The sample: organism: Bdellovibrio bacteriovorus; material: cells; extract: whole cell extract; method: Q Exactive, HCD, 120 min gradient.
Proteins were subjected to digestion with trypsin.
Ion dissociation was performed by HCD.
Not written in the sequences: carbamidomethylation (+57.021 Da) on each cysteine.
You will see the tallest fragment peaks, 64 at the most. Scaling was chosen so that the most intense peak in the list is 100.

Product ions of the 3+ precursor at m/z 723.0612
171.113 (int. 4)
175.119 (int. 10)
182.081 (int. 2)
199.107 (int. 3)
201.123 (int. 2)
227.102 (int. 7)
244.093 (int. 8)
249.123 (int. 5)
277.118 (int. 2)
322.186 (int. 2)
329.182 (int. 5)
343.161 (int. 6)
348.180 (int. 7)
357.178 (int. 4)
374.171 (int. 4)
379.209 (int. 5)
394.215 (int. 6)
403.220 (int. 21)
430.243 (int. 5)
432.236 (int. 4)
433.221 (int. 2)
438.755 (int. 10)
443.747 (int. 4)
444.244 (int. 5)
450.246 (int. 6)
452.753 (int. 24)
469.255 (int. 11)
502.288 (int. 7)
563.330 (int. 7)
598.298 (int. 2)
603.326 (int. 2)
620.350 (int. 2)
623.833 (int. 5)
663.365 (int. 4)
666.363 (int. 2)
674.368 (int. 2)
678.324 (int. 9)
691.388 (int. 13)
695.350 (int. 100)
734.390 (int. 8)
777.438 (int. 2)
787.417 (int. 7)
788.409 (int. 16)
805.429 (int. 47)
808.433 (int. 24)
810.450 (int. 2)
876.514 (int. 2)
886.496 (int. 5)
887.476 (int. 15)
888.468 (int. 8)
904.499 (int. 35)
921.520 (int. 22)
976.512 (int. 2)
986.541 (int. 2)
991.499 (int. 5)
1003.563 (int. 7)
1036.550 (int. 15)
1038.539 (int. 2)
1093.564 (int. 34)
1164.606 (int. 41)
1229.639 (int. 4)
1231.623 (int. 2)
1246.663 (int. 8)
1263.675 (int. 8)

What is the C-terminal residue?
R = arginine.

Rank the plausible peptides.
QLHALGANVVAGDLIPEFFR
Match probability: 99%
Runners-up: n/a

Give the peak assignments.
[(171.113, "internal LG"), (175.119, "y1+"), (199.107, "internal PE-CO"), (227.102, "internal PE"), (244.093, "internal AGD"), (249.123, "internal EF-CO"), (277.118, "internal EF"), (322.186, "y2+"), (343.161, "internal VAGD"), (348.180, "y5++"), (357.178, "internal AGDL"), (374.171, "internal PEF"), (379.209, "b3+"), (394.215, "b8-H2O++"), (403.220, "b8++"), (432.236, "b4-H2O+"), (433.221, "b4-NH3+"), (443.747, "b9-H2O++"), (444.244, "b9-NH3++"), (450.246, "b4+"), (452.753, "b9++"), (469.255, "y3+"), (502.288, "b10++"), (563.330, "b5+"), (598.298, "y4+"), (603.326, "b6-NH3+"), (620.350, "b6+"), (623.833, "b13++"), (674.368, "b7-NH3+"), (678.324, "y5-NH3+"), (691.388, "b7+"), (695.350, "y5+"), (777.438, "a8+"), (787.417, "b8-H2O+"), (788.409, "b8-NH3+"), (805.429, "b8+"), (808.433, "y6+"), (886.496, "b9-H2O+"), (887.476, "b9-NH3+"), (904.499, "b9+"), (921.520, "y7+"), (986.541, "b10-NH3+"), (1003.563, "b10+"), (1036.550, "y8+"), (1093.564, "y9+"), (1164.606, "y10+"), (1229.639, "b13-NH3+"), (1246.663, "b13+"), (1263.675, "y11+")]

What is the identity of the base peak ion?
Peak m/z 695.350 -> y5+: the last 5 residues (PEFFR), charge 1+.

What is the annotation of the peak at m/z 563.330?
m/z 563.330 is due to b5+, that is, the first 5 residues (QLHAL), charge 1+.

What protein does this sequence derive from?
Methyltransferase type 11 domain-containing protein (B9G79_10485, A0A1Z3N949, Bdellovibrio bacteriovorus), residues 42 to 61.

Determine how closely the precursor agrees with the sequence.
m/z (calc) = 723.0601; error = +1.5 ppm.